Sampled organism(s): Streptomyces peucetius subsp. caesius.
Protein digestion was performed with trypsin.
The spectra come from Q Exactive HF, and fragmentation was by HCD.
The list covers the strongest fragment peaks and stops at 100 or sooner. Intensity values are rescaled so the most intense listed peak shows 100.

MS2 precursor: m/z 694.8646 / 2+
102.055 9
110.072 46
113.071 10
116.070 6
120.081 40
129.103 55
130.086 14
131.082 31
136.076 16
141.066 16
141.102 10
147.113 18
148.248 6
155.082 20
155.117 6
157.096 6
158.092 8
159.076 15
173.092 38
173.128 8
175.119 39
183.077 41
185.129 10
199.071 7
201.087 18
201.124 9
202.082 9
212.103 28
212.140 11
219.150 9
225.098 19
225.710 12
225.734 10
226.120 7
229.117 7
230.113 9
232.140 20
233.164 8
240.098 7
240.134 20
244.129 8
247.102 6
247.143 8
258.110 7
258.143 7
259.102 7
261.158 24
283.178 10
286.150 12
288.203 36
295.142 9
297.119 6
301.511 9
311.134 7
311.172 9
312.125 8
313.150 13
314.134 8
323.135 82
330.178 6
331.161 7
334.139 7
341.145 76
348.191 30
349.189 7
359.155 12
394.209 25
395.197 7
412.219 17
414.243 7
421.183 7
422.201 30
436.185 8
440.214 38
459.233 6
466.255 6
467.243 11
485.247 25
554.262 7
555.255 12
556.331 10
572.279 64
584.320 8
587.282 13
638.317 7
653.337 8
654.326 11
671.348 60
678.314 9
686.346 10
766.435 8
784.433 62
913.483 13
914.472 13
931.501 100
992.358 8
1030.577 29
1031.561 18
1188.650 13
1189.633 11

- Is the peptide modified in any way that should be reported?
  No, there is none to report.

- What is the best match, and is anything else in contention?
  #1 EAGTVFLVSHSNK, probability 99%

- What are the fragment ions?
  102.055 = a1 | 110.072 = H immonium | 120.081 = F immonium | 129.103 = y1-18 | 130.086 = y1-17 | 131.082 = internal-GT-28 | 141.066 = internal-GT-18 | 147.113 = y1 | 159.076 = internal-GT | 173.092 = a2 | 173.128 = internal-TV-28 | 183.077 = b2-18 | 201.087 = b2 | 201.124 = internal-TV | 202.082 = internal-SN | 219.150 = internal-VF-28 | 225.098 = internal-SH | 230.113 = a3 | 240.098 = b3-18 | 240.134 = internal-GTV-18 | 244.129 = y2-17 | 247.143 = internal-VF | 258.110 = b3 | 258.143 = internal-GTV | 261.158 = y2 | 330.178 = y3-18 | 331.161 = y3-17 | 341.145 = b4-18 | 348.191 = y3 | 359.155 = b4 | 440.214 = b5-18 | 466.255 = y8^2 | 467.243 = y4-18 | 485.247 = y4 | 554.262 = y5-18 | 555.255 = y5-17 | 572.279 = y5 | 587.282 = b6-18 | 653.337 = y6-18 | 654.326 = y6-17 | 671.348 = y6 | 686.346 = precursor-17^2 | 784.433 = y7 | 913.483 = y8-18 | 914.472 = y8-17 | 931.501 = y8 | 1030.577 = y9 | 1188.650 = y11

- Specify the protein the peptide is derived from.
  ABC transporter ATP-binding protein (OGH68_32830, A0ABY6IJ83), residues 216 to 228.

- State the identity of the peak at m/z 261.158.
  The ion y2 accounts for m/z 261.158: the last 2 residues (NK), charge 1+.

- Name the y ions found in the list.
  y1, y2, y3, y4, y5, y6, y7, y8, y9 and y11.

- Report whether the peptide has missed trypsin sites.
  There are none.